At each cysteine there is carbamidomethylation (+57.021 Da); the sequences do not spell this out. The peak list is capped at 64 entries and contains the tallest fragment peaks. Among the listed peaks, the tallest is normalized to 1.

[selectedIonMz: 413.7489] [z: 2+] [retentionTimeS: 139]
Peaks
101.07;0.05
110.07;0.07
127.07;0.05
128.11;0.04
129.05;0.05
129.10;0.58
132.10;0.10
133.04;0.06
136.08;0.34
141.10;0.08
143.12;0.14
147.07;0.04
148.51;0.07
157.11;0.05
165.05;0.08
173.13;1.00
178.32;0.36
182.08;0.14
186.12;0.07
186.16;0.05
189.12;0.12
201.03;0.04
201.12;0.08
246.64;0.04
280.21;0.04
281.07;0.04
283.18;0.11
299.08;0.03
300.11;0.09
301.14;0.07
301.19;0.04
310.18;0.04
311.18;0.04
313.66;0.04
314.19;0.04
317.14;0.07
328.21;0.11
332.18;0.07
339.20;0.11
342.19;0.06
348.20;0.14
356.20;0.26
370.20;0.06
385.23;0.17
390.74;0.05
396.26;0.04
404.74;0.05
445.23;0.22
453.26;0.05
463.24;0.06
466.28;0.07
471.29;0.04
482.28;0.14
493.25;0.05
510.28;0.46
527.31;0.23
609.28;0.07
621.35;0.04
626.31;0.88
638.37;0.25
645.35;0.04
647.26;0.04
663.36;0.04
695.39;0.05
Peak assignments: 101.07: imm. Q; 132.10: y1; 189.12: y2; 246.64: b5-18^2+; 283.18: int. PGK; 311.18: b6-17^2+; 328.21: a3; 339.20: b7-18^2+; 348.20: b7^2+; 356.20: b3; 404.74: p-18^2+; 453.26: b4; 471.29: y5; 482.28: a5; 493.25: b5-17; 510.28: b5; 621.35: b6-17; 638.37: b6; 695.39: b7
Suggested sequence: RQAPGKGL - 0.99
Chemical formula: C35H63N13O10; Calculated monoisotopic mass: 825.4821 Da; Mass error: +1.4 ppm; Explained intensity: 27%; Bond coverage: 5 of 7; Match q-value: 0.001; Measured neutral mass: 825.483 Da; Cleavage: one end was not made by the enzyme; Stretches of unproven order: R1-A3

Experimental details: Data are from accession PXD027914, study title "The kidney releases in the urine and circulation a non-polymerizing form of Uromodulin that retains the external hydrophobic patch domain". The analysed material came from Homo sapiens. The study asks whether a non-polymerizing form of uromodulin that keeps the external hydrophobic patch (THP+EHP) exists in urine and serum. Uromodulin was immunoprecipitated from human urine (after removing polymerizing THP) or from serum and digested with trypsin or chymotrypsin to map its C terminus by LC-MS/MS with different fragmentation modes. Sample conditions: method: Orbitrap Fusion Lumos, chymotrypsin digest, EThcD. Digestion of the proteins employed chymotrypsin. Precursor fragmentation: HCD.